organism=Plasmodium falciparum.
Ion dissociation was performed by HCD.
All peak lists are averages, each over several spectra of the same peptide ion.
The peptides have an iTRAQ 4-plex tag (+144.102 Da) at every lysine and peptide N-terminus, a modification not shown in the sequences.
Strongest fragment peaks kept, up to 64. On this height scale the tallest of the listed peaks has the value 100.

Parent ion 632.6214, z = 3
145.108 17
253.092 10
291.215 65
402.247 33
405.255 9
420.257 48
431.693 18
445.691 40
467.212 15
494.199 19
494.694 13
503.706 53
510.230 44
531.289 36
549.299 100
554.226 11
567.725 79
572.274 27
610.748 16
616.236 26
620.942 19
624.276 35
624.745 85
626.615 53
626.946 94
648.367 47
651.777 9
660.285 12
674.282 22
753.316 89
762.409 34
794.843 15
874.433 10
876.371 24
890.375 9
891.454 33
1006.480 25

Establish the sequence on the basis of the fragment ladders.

Taking the precursor at m/z 632.6214 with its charge of 3+, we get a neutral mass of 1894.842 Da.

y ladder from the C-terminus, baseline water + proton = 19.018:
y1 291.215: +272.197 = K(+144.10)
y2 420.257: +129.042 = E
y3 549.299: +129.042 = E
y4 648.367: +99.068 = V
y5 762.409: +114.042 = N
y6 891.454: +129.045 = E
y7 1006.480: +115.026 = D
What is left from the last y ion to MH+: 889.37 = a gap that this step does not resolve

The b series is read from the N-terminus and starts from a proton (1.007):
b 510.230: +509.223 = a gap that this step does not resolve
b 624.276: +114.046 = N
b 753.316: +129.040 = E
b 890.375: +137.059 = H

Together the steps give <509.223>NEHDENVEEK, with each open stretch written as its mass.

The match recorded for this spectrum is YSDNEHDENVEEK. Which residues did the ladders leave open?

509.223 Da is [+144.1021]-YSD, whose residues add up to 509.224.
The whole peptide comes to 1894.842 Da, against 1894.842 measured.

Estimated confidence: almost certain, 99%
Assigned peaks: y(3)+ 549.299; precursor-NH3+++ 626.946; b(5)+ 753.316; b(9)++ 624.745; b(8)++ 567.725; y(1)+ 291.215; precursor-H2O+++ 626.615; y(2)+ 420.257; y(4)+ 648.367; b(3)+ 510.230; b(6)++ 445.691; y(3)-H2O+ 531.289; b(4)+ 624.276; y(5)+ 762.409; y(6)+ 891.454; y(2)-H2O+ 402.247; y(8)++ 572.274; b(9)-NH3++ 616.236; y(7)+ 1006.480; b(10)++ 674.282; b(7)-H2O++ 494.199; tag ion 145.108; y(12)++ 794.843; b(7)-NH3++ 494.694; internal HD 253.092; y(6)-NH3+ 874.433; b(6)+ 890.375